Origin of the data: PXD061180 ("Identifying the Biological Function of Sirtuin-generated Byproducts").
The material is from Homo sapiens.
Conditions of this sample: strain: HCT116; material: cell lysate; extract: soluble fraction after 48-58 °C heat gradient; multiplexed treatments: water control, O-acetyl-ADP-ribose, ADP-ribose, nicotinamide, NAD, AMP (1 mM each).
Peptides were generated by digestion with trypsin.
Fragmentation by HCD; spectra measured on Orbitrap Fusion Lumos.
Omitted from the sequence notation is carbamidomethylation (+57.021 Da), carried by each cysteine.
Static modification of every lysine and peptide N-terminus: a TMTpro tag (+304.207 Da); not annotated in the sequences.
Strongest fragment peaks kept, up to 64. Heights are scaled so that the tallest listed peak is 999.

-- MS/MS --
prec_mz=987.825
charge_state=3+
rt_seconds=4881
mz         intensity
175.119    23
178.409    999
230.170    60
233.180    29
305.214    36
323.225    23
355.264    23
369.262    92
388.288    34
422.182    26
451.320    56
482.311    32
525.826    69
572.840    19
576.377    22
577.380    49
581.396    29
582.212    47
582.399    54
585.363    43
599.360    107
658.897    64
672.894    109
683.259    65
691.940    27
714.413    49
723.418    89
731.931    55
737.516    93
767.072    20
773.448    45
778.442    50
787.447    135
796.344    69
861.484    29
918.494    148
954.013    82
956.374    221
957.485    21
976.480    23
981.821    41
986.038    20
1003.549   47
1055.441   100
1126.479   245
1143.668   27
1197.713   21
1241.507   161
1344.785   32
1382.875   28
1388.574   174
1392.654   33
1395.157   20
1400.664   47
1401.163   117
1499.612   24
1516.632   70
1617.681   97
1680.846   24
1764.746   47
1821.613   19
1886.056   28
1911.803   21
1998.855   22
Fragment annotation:
| m/z | ion |
|---|---|
| 175.119 | y1 +R |
| 422.182 | y3 +CS |
| 582.212 | y4 +C |
| 683.259 | y5 +T |
| 796.344 | y6 +L |
| 956.374 | y7 +C |
| 1055.441 | y8 +V |
| 1126.479 | y9 +A |
| 1241.507 | y10 +D |
| 1388.574 | y11 +F |
| 1516.632 | y12 +Q |
| 1617.681 | y13 +T |
| 1764.746 | y14 +F |
| 1911.803 | y15 +F |
| 1998.855 | y16 +S |
| 737.516 | b1 +K |
| 369.262 | b1^2 |
| 482.311 | b3^2 +PE |
| 525.826 | b4^2 +S |
| 1197.713 | b5 +F |
| 599.360 | b5^2 |
| 1344.785 | b6 +F |
| 672.894 | b6^2 |
| 723.418 | b7^2 +T |
| 787.447 | b8^2 +Q |
| 918.494 | b10^2 +FD |
| 954.013 | b11^2 +A |
| 1003.549 | b12^2 +V |
| 1499.612 | y12-NH3 |
| 714.413 | b7-H2O^2 |
| 778.442 | b8-H2O^2 |
| 981.821 | parent-H2O^3 |
| 305.214 | whole tag |
Rank 1: KPESFFTQFDAVCLTCCSR, 99%
PTMs: only the fixed ones | Chemical formula: C117[13C]14H203N29[15N]4O38S3 | Calculated mass: 2960.4480 Da | Explained intensity: 56% | Cleavages seen: 16 of 18 | Protein: SUMO-activating enzyme subunit 1 (SAE1, Q9UBE0) | Protein positions: 118-136 | Residues whose order the peaks leave open: P2-E3, C17-S18